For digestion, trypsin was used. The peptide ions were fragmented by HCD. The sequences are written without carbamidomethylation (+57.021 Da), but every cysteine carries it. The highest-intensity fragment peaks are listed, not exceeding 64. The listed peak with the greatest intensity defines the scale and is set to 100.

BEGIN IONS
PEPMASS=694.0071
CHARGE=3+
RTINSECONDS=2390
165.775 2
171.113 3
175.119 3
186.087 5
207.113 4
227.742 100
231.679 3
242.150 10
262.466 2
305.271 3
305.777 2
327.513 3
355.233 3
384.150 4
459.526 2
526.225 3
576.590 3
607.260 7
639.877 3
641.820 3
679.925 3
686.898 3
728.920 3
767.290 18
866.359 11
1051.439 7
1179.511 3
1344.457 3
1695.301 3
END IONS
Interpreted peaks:
175.119 y1
607.260 y5
767.290 y6
384.150 y6++
866.359 y7
1051.439 y9
526.225 y9++
242.150 b3
355.233 b4
Matches:
* GALLANFLTQGQVCCNGTR, fairly confident, 90%
Modifications: only the fixed ones
Formula: C86H142N28O28S2
Calculated mass: 2078.9990 Da
Share of listed intensity explained: 30%
Backbone bonds with an ion: 7 of 18
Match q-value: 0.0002
Measured neutral mass: 2078.999 Da
Residues the ladder does not order: G1-L3, A5-Q10, G11-Q12, C15-T18